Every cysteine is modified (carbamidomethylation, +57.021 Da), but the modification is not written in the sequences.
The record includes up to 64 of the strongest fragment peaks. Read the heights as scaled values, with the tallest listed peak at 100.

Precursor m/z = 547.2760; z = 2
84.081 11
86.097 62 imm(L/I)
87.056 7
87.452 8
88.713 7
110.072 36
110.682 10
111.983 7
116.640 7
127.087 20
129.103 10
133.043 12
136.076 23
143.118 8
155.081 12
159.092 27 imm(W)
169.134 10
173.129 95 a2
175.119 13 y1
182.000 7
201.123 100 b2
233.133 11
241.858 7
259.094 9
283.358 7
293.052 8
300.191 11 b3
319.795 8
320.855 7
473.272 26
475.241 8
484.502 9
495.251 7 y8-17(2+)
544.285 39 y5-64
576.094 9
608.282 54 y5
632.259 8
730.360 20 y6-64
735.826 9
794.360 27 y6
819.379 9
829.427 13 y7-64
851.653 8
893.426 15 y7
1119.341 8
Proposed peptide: SIVWGM[+15.9949]QTR
Confidence: 99%
Other contenders: none in contention
Chemical formula: C47H76N14O14S; Calculated mass: 1092.5386 Da; Mass error: -1.1 ppm; Backbone bonds with an ion: 4 of 8; Order taken from the database: S1-I2, G5-T8

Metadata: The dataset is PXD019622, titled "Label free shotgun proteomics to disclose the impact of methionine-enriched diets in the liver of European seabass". The origin of the sample is Dicentrarchus labrax. Recorded for this sample: material: liver; time: 85 days of feeding. Enzyme: trypsin. Measured on Q Exactive.